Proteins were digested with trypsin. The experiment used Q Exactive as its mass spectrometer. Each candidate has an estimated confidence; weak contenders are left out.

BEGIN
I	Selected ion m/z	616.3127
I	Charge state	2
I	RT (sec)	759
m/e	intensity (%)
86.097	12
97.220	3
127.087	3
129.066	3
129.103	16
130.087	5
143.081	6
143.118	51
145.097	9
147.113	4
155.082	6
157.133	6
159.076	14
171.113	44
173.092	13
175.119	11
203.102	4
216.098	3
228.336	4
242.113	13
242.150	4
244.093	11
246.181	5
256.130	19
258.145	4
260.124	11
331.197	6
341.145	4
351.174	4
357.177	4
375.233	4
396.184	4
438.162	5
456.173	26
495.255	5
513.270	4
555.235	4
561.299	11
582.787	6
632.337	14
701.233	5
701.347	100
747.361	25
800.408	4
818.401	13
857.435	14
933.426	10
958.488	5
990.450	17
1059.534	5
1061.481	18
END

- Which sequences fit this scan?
  ATTTGVPGGEDVK 99%

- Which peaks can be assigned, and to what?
  y1 +K: 147.113
y2 +V: 246.181
y7: 701.347
y7^2: 351.174
y8 +V: 800.408
y9 +G: 857.435
y10 +T: 958.488
y11 +T: 1059.534
b2 +AT: 173.092
y1-H2O: 129.103
y1-NH3: 130.087
b2-H2O: 155.082
b3-H2O: 256.130
b4-H2O: 357.177
b6-H2O: 513.270
a2: 145.097
int(TTG-H2O): 242.113
int(GGE): 244.093
int(TGV): 258.145
int(TTG): 260.124
int(PGGE): 341.145
int(PGGED): 456.173

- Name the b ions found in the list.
  b2.

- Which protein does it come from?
  Probable potassium transport system protein Kup (kup, Q1DFF8), residues 15 to 27.

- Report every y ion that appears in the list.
  y1, y2, y7, y8, y9, y10 and y11.